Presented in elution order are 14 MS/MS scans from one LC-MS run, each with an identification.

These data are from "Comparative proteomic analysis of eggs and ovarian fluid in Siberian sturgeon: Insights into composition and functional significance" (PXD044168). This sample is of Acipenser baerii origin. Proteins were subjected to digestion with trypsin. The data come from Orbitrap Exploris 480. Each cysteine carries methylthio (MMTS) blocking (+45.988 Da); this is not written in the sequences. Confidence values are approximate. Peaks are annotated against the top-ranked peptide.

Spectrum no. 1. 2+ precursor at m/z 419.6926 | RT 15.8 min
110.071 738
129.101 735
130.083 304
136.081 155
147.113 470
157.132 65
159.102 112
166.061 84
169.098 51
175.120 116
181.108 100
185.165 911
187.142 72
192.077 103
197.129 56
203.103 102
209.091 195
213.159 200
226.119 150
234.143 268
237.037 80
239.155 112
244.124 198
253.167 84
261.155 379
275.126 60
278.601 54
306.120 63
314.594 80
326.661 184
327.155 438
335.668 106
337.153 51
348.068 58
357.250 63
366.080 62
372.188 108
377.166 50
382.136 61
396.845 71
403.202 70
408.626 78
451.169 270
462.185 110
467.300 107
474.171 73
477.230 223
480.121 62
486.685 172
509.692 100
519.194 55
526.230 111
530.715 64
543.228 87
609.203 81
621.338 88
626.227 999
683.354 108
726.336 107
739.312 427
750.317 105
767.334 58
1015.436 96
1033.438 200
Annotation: [(147.113, "y_1"), (261.155, "y_2"), (477.230, "y_4"), (626.227, "y_5"), (739.312, "y_6"), (213.159, "b_2"), (129.101, "y_1-H2O"), (372.188, "y_3-H2O"), (609.203, "y_5-NH3"), (185.165, "a_2"), (348.068, "internal CSE-H2O"), (366.080, "internal CSE"), (480.121, "internal CSEN")]
Proposed peptide: VLCSENK - 99%
Modifications: only the fixed ones; Intensity explained: 42%; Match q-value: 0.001

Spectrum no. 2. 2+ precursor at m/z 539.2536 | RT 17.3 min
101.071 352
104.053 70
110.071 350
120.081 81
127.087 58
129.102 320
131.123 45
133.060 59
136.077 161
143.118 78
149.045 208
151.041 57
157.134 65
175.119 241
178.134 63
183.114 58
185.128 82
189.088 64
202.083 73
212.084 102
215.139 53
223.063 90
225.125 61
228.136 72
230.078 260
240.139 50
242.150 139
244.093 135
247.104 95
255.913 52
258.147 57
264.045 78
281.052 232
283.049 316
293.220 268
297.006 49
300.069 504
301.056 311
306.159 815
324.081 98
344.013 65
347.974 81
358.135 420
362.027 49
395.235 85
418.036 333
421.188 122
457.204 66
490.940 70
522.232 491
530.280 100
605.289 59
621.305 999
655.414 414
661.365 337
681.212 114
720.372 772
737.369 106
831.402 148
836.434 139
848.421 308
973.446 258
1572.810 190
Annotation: [(175.119, "y_1"), (306.159, "y_2"), (421.188, "y_3"), (522.232, "y_4"), (621.305, "y_5"), (720.372, "y_6"), (848.421, "y_7"), (230.078, "b_2"), (358.135, "b_3"), (457.204, "b_4"), (831.402, "y_7-NH3"), (202.083, "a_2"), (101.071, "imm. Q"), (104.053, "imm. M")]
Proposed peptide: NDQVVTDMR - 99%
Modifications: none; Intensity explained: 43%; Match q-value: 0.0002

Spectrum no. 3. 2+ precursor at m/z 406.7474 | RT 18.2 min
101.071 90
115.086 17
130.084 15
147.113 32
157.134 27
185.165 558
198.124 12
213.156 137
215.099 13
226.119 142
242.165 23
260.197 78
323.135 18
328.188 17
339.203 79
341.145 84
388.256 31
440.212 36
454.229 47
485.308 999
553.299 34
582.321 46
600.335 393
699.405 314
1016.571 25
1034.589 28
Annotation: [(147.113, "y_1"), (260.197, "y_2"), (388.256, "y_3"), (485.308, "y_4"), (600.335, "y_5"), (699.405, "y_6"), (328.188, "b_3"), (553.299, "b_5"), (130.084, "y_1-NH3"), (582.321, "y_5-H2O"), (185.165, "a_2"), (198.124, "internal PQ-CO"), (226.119, "internal PQ"), (339.203, "internal PQI"), (341.145, "internal DPQ"), (440.212, "internal VDPQ"), (454.229, "internal DPQI"), (101.071, "imm. Q")]
Proposed peptide: IVDPQIK - 99%
Modifications: none; Intensity explained: 91%; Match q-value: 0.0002

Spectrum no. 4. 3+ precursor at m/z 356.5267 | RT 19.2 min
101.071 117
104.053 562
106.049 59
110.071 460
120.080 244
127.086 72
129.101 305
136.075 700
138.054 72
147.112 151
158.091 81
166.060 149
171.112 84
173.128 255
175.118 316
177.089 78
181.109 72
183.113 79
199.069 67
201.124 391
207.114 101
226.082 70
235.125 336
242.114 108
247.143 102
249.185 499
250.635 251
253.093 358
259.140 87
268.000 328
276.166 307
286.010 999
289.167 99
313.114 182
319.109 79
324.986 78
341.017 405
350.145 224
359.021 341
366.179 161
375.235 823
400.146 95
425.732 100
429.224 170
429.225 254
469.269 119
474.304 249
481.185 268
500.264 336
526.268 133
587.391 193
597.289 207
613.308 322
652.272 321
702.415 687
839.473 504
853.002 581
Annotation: [(175.118, "y_1"), (276.166, "y_2"), (375.235, "y_3"), (474.304, "y_4"), (587.391, "y_5"), (702.415, "y_6"), (839.473, "y_7"), (481.185, "b_4"), (158.091, "y_1-NH3"), (259.140, "y_2-NH3"), (350.145, "internal PHD"), (366.179, "internal HDI"), (104.053, "imm. M"), (110.071, "imm. H")]
Proposed peptide: MPHDIVVTR - 99%
Modifications: none; Intensity explained: 33%; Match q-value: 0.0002

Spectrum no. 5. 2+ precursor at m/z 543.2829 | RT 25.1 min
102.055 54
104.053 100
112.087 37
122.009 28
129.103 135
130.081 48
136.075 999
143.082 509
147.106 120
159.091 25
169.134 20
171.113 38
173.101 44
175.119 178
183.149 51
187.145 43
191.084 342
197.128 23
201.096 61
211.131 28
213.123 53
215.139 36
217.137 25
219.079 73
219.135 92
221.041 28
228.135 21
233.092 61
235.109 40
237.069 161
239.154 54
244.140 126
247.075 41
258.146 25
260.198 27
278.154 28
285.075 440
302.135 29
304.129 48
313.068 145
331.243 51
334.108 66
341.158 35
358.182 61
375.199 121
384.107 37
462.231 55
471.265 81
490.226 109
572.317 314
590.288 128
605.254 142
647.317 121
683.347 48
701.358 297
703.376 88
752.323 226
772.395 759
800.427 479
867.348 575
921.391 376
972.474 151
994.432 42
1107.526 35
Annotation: [(175.119, "y_1"), (462.231, "y_4"), (590.288, "y_5"), (703.376, "y_6"), (800.427, "y_7"), (972.474, "y_9"), (171.113, "b_2"), (258.146, "a_3"), (102.055, "imm. E"), (112.087, "imm. R-NH3")]
Proposed peptide: IGDPLQEGTR - 90%
Modifications: none; Intensity explained: 14%; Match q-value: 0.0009
Likely interfering peptide: SMDFDDAER/2 at m/z 543.21, with b_2 219.079, b_3 334.108, y_3 375.199, y_4 490.226, y_5 605.254, y_6 752.323, y_7 867.348

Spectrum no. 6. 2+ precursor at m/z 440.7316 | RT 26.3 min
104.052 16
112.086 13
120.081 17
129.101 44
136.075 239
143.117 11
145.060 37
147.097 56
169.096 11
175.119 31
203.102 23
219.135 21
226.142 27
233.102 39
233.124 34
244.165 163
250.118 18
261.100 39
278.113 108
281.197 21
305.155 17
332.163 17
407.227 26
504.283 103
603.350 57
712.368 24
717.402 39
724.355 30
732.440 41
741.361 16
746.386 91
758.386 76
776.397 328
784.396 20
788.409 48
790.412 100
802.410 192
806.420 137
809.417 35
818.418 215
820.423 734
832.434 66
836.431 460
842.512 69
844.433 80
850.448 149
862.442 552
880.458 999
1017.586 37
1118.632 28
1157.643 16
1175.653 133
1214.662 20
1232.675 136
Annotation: [(244.165, "y_2"), (407.227, "y_3"), (504.283, "y_4"), (603.350, "y_5"), (717.402, "y_6"), (278.113, "b_2"), (129.101, "y_1-H2O"), (250.118, "a_2"), (880.458, "precursor"), (136.075, "imm. Y")]
Proposed peptide: YNVPYPK - 90%
Modifications: none; Intensity explained: 30%; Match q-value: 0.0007

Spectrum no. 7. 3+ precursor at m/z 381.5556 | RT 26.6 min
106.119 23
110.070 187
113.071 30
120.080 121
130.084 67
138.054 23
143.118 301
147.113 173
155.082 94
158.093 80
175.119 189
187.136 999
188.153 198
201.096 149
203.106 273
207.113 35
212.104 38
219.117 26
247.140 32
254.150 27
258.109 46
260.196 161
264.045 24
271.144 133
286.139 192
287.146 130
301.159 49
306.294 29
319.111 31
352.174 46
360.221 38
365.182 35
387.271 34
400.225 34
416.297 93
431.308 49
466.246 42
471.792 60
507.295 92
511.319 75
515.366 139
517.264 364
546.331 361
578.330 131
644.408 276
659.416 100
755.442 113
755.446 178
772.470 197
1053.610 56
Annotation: [(147.113, "y_1"), (416.297, "y_3"), (515.366, "y_4"), (644.408, "y_5"), (772.470, "y_6"), (471.792, "y_8 2+"), (258.109, "b_3"), (130.084, "y_1-NH3"), (755.442, "y_6-NH3"), (1053.610, "y_9-H2O")]
Proposed peptide: AEGLQEVLRK - 99%
Modifications: none; Intensity explained: 19%; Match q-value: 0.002

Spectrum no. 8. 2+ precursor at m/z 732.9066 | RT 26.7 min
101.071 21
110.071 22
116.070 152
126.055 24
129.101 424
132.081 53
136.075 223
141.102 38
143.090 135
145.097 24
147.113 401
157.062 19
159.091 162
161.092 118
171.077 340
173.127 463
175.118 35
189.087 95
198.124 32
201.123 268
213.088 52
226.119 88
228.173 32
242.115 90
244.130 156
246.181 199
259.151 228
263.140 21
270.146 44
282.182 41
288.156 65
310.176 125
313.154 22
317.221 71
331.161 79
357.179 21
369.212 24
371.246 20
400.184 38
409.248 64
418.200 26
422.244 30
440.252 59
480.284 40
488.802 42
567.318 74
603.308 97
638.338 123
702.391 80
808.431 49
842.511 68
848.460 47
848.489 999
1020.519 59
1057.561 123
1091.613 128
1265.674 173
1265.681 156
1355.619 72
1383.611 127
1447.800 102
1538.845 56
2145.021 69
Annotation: [(147.113, "y_1"), (246.181, "y_2"), (409.248, "y_3"), (480.284, "y_4"), (567.318, "y_5"), (638.338, "y_6"), (848.489, "y_8"), (488.802, "y_9 2+"), (201.123, "b_2"), (288.156, "b_3"), (129.101, "y_1-H2O"), (228.173, "y_2-H2O"), (270.146, "b_3-H2O"), (357.179, "b_4-H2O"), (173.127, "a_2"), (263.140, "internal YV"), (282.182, "internal PLA"), (369.212, "internal PLAS"), (440.252, "internal PLASA"), (136.075, "imm. Y")]
Proposed peptide: SLSSNKPLASAYVK - 99%
Modifications: none; Intensity explained: 49%; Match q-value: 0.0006

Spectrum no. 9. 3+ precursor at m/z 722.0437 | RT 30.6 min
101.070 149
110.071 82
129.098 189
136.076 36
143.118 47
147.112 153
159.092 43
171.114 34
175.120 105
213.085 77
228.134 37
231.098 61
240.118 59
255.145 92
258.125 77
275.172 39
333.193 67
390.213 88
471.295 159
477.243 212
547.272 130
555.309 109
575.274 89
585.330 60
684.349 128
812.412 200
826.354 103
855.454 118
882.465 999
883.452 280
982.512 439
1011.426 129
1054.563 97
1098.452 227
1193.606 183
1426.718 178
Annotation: [(147.112, "y_1"), (275.172, "y_2"), (471.295, "y_4"), (585.330, "y_5"), (882.465, "y_8"), (1054.563, "y_10"), (555.309, "b_5"), (684.349, "b_6"), (812.412, "b_7"), (883.452, "b_8"), (982.512, "b_9"), (547.272, "b_10-NH3 2+"), (1193.606, "b_11-H2O"), (855.454, "a_8"), (143.118, "internal AV-CO"), (171.114, "internal AV"), (228.134, "internal VQ"), (101.070, "imm. Q")]
Proposed peptide: RGPMIEQAVQTAPAENPVQK - 99%
Modifications: none; Intensity explained: 64%; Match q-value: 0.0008

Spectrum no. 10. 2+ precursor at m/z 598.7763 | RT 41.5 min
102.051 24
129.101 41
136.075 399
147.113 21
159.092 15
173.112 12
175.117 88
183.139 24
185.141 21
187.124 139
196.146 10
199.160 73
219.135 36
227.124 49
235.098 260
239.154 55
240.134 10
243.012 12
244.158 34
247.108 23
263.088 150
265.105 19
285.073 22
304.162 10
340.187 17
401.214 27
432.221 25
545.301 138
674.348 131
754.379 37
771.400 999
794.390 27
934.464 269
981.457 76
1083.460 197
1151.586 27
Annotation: [(175.117, "y_1"), (304.162, "y_2"), (432.221, "y_3"), (545.301, "y_4"), (674.348, "y_5"), (771.400, "y_6"), (934.464, "y_7"), (1083.460, "y_8"), (263.088, "b_2"), (754.379, "y_6-NH3"), (340.187, "internal PEL"), (136.075, "imm. Y")]
Proposed peptide: ICYPELQER - 99%
Modifications: only the fixed ones; Intensity explained: 70%; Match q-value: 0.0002

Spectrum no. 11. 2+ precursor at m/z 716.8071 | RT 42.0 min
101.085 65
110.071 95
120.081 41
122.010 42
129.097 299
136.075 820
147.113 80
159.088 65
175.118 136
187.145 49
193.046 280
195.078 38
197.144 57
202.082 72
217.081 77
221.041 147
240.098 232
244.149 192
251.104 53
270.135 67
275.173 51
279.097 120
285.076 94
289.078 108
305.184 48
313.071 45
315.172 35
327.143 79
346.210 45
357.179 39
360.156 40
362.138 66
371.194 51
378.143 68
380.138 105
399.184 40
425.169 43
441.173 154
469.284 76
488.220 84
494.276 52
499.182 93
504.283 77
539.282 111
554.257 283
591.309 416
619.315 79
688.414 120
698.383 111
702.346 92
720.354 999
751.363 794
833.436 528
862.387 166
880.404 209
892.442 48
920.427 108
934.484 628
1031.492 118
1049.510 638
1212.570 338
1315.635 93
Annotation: [(175.118, "y_1"), (591.309, "y_5"), (720.354, "y_6"), (833.436, "y_7"), (934.484, "y_8"), (1049.510, "y_9"), (1212.570, "y_10"), (221.041, "b_2"), (702.346, "y_6-H2O"), (1031.492, "y_9-H2O"), (193.046, "a_2"), (217.081, "internal DT"), (251.104, "internal YD-CO"), (279.097, "internal YD"), (136.075, "imm. Y")]
Proposed peptide: ACYDTIESETVR - 99%
Modifications: only the fixed ones; Intensity explained: 52%; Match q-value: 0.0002

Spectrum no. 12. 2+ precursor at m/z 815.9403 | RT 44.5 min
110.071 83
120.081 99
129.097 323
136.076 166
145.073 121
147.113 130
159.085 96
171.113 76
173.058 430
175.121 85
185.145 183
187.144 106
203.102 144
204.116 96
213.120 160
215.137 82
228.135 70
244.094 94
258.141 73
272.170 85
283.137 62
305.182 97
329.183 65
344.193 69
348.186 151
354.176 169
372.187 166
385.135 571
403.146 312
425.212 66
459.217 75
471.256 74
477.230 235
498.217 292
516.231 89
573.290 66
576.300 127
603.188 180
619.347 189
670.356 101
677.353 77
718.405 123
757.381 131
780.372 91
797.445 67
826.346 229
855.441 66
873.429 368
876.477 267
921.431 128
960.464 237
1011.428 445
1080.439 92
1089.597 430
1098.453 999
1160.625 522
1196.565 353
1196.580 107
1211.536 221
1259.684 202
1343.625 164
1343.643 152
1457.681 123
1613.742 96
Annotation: [(147.113, "y_1"), (305.182, "y_3"), (619.347, "y_7"), (718.405, "y_8"), (876.477, "y_10"), (1089.597, "y_13"), (1160.625, "y_14"), (1259.684, "y_15"), (372.187, "b_5"), (471.256, "b_6"), (283.137, "b_4-H2O"), (354.176, "b_5-H2O"), (344.193, "a_5"), (228.135, "internal VAG"), (329.183, "internal SAVA")]
Proposed peptide: GGVSAVAGGVSAVGSAVASK - 90%
Modifications: none; Intensity explained: 23%; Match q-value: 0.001

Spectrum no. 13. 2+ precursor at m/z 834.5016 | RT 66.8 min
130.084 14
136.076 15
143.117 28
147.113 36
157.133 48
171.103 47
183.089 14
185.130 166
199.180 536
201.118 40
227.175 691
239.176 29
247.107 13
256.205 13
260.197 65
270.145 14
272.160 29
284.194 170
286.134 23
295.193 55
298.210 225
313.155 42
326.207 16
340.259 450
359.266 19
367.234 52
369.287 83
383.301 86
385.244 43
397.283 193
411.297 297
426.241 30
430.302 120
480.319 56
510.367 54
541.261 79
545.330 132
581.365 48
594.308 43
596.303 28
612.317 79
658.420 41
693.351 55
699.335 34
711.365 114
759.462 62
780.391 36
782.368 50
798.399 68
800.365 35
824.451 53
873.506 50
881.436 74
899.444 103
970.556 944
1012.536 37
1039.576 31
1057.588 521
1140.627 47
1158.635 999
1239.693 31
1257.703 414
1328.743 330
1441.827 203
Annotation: [(147.113, "y_1"), (260.197, "y_2"), (359.266, "y_3"), (430.302, "y_4"), (545.330, "y_5"), (658.420, "y_6"), (759.462, "y_7"), (873.506, "y_8"), (970.556, "y_9"), (1057.588, "y_10"), (1158.635, "y_11"), (1257.703, "y_12"), (1328.743, "y_13"), (1441.827, "y_14"), (227.175, "b_2"), (340.259, "b_3"), (411.297, "b_4"), (510.367, "b_5"), (1039.576, "y_10-H2O"), (1140.627, "y_11-H2O"), (1239.693, "y_12-H2O"), (199.180, "a_2"), (383.301, "a_4"), (157.133, "internal LA-CO"), (185.130, "internal LA"), (272.160, "internal AVT"), (284.194, "internal LAV"), (298.210, "internal ILA"), (385.244, "internal LAVT"), (397.283, "internal ILAV"), (541.261, "internal PNTID")]
Proposed peptide: IILAVTSPNTIDAVIK - 99%
Modifications: none; Intensity explained: 83%; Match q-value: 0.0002

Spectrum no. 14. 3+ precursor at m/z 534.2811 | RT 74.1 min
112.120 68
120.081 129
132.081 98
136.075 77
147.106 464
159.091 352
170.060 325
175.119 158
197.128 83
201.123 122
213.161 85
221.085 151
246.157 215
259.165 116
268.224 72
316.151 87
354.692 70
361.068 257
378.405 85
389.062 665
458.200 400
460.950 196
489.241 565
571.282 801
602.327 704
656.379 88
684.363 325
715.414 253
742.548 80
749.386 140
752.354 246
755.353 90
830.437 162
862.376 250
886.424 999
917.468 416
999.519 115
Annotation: [(175.119, "y_1"), (246.157, "y_2"), (489.241, "y_4"), (602.327, "y_5"), (715.414, "y_6"), (830.437, "y_7"), (917.468, "y_8"), (458.200, "b_4"), (571.282, "b_5"), (684.363, "b_6"), (886.424, "b_8"), (999.519, "b_9"), (201.123, "internal IS"), (316.151, "internal ISD")]
Proposed peptide: ARDDLISDLLNEAR - 99%
Modifications: none; Intensity explained: 56%; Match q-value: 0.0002